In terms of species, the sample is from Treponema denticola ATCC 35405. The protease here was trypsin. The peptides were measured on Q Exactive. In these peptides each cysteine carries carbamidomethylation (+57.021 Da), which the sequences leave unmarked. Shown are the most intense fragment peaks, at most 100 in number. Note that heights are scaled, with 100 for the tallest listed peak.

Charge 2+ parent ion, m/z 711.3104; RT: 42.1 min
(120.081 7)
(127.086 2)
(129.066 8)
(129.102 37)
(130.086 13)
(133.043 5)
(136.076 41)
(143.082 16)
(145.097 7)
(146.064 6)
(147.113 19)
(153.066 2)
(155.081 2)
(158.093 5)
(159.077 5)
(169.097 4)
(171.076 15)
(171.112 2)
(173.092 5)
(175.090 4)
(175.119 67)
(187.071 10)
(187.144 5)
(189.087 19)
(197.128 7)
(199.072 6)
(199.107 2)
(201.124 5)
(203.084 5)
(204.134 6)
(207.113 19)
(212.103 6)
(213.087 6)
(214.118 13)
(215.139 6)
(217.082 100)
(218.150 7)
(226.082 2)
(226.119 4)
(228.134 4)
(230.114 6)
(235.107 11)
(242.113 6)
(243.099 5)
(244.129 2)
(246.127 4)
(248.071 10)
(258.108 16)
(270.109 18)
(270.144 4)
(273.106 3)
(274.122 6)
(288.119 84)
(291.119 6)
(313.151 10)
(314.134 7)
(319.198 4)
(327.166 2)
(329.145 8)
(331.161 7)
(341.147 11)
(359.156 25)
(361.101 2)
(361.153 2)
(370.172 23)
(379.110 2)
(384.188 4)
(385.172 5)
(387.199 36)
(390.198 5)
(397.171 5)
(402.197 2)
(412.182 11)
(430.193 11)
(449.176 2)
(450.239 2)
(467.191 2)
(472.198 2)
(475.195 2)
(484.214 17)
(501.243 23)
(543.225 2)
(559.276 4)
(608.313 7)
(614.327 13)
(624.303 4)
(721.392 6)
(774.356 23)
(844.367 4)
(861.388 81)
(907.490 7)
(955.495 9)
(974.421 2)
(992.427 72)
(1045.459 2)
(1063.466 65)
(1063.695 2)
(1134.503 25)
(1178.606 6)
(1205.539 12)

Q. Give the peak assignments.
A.
217.082 b2
288.119 b3
861.388 y7
992.427 y8
175.119 y1
1063.466 y9
387.199 y3
359.156 b4
1134.503 y10
774.356 y6
370.172 y3-NH3
501.243 y4
189.087 a2
270.109 b3-H2O
484.214 y4-NH3
143.082 internal AA
258.108 internal DAA
214.118 internal AAA
614.327 y5
1205.539 y11
412.182 b5-H2O
341.147 b4-H2O
430.193 b5
248.071 internal SC
187.071 internal DA
329.145 internal DAAA
331.161 a4
213.087 internal PD
212.103 internal NP
274.122 internal CI
199.072 b2-H2O
159.077 internal DA-CO
158.093 y1-NH3
133.043 Imm-C(cam)
203.084 internal AM
844.367 y7-NH3
175.090 internal AM-CO
228.134 internal IN
246.127 internal CI-CO
379.110 internal MSC
402.197 a5
974.421 y8-H2O
361.153 internal SCI
543.225 b6-H2O
1045.459 y9-H2O
361.101 internal MSC-H2O
475.195 internal SCIN

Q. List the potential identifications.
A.
* TDAAAMSCINPDR - very strong, 99%

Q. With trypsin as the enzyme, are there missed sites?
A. No.